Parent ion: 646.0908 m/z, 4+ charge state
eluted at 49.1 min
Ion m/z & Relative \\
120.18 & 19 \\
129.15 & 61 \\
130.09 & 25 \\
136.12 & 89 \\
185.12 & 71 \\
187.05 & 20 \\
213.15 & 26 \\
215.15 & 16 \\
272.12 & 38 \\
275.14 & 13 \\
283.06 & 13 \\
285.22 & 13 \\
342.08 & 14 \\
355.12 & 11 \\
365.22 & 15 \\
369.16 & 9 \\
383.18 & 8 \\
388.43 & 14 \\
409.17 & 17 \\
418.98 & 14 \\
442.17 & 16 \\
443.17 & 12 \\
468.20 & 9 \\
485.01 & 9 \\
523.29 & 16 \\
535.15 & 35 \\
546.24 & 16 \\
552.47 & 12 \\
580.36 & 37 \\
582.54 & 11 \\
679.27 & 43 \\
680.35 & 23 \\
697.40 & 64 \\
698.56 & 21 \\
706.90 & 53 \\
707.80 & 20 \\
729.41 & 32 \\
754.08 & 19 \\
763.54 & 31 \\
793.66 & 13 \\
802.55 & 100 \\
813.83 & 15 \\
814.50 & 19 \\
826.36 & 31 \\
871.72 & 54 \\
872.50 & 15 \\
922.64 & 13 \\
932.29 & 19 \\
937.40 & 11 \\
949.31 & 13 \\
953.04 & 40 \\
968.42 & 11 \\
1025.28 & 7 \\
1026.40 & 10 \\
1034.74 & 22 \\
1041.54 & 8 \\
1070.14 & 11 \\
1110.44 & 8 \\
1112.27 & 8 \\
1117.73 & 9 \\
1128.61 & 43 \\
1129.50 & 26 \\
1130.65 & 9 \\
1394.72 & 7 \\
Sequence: VLETAYYDTLGVKPNSTPDELKK (prob. 0.99)
Mass error: +0.7 ppm
Explained intensity: 43%
Protein match: DnaJ homolog subfamily A member 1 (dnaja1.S, A0A974DST7)
Position in protein: 2-24
Organism: Xenopus laevis
Residues whose order the peaks leave open: V1-L2, G11-K13, P14-T17, P18-E20
Identified fragments:
- 129.15: y1-H2O
- 136.12: Y immonium
- 185.12: a2
- 213.15: b2
- 275.14: y2
- 342.08: b3
- 365.22: y6 2+
- 388.43: y3
- 706.90: y13 2+
- 729.41: y6
- 763.54: y14 2+
- 813.83: y15 2+
- 871.72: y16 2+
- 937.40: b8-H2O
- 953.04: y17 2+
- 1034.74: y18 2+
- 1070.14: y19 2+
- 1110.44: y10-H2O
- 1128.61: y10
- 1129.50: y10 iso1
- 1394.72: y13-H2O

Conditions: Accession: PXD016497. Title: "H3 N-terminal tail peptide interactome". The sample under study is from Xenopus laevis. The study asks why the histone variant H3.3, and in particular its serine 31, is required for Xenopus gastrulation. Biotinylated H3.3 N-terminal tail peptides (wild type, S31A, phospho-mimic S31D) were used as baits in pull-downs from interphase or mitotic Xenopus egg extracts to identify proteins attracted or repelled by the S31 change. Experimental condition: material: egg extract; extract: biotinylated H3.3 N-terminal tail peptide pull-down, streptavidin beads. The digestion used trypsin. Fragmentation: HCD; instrument: Orbitrap Fusion. The fragment scans are low resolution (about ±0.5 m/z).